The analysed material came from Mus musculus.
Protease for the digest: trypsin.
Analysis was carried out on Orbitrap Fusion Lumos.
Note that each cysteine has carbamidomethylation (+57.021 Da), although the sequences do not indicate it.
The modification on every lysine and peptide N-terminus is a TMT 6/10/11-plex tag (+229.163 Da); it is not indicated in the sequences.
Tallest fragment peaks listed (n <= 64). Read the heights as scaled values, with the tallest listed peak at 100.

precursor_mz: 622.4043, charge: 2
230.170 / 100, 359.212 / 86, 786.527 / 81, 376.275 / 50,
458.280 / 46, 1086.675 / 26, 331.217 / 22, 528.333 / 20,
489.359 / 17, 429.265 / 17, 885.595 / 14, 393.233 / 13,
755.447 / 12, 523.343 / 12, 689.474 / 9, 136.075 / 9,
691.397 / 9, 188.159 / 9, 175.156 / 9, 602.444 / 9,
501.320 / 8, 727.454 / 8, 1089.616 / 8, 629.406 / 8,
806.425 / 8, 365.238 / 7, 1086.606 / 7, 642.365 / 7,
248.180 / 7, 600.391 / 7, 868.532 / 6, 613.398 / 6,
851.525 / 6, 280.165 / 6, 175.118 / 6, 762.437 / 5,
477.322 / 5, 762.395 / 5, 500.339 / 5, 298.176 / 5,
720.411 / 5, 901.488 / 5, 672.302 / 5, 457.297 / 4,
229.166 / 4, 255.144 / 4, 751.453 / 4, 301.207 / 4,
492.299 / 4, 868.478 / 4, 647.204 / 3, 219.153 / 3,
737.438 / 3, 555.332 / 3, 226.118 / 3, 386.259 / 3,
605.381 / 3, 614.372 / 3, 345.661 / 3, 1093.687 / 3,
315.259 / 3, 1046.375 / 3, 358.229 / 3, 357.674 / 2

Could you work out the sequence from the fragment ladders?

A neutral mass of 1242.794 Da follows from the precursor at m/z 622.4043 with charge 2+.

Starting from water plus a proton (19.018), the y series reads from the C-terminus:
y1 376.275: +357.257 = K(+229.16)
y2 489.359: +113.084 = L/I
y3 602.444: +113.085 = L/I
y4 689.474: +87.030 = S
y5 786.527: +97.053 = P
y6 885.595: +99.068 = V
From the last y ion up to MH+: 358.21 = E with the terminal +229.16

The b ions, taken from the N-terminus, build up from a proton (1.007):
b1 359.212: +358.205 = E with the terminal +229.16
b2 458.280: +99.068 = V
b3 555.332: +97.052 = P
b4 642.365: +87.033 = S
b5 755.447: +113.082 = L/I
b6 868.532: +113.085 = L/I
From the last b ion up to MH+ less water: 357.26 = K(+229.16)

matched_peptide = EVPSLLK; calculated_mass = 1242.795 Da. Note that the steps do not separate L from I.

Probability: 99%
Annotated peaks:
230.17 → cleaved tag
280.17 → internal-PSL-H2O
298.18 → internal-PSL
331.22 → a1+
359.21 → b1+
376.28 → y1+
458.28 → b2+
489.36 → y2+
555.33 → b3+
602.44 → y3+
613.40 → p-H2O++
614.37 → a4+
642.37 → b4+
689.47 → y4+
727.45 → a5+
737.44 → b5-H2O+
755.45 → b5+
786.53 → y5+
868.53 → b6+
885.60 → y6+